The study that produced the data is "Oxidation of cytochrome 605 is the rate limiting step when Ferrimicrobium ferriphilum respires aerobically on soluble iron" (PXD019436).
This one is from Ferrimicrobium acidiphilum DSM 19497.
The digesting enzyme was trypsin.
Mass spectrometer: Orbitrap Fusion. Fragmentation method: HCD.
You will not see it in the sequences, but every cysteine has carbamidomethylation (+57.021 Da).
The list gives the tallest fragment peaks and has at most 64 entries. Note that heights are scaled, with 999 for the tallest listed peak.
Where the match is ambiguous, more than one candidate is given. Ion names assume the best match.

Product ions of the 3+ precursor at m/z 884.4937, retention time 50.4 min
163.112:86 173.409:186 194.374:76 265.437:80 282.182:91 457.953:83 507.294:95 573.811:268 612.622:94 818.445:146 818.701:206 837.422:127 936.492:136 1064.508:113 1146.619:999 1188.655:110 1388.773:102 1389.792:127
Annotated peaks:
y7	837.42
y8	936.49
y10	1146.62
y10++	573.81
b3-H2O	282.18
b14-H2O	1388.77
Call: LSVPDVPLNLSLASVPIVSQAVW[Dioxidation]SK
Probability correct: 35%
Precursor neutral mass: 2650.459 Da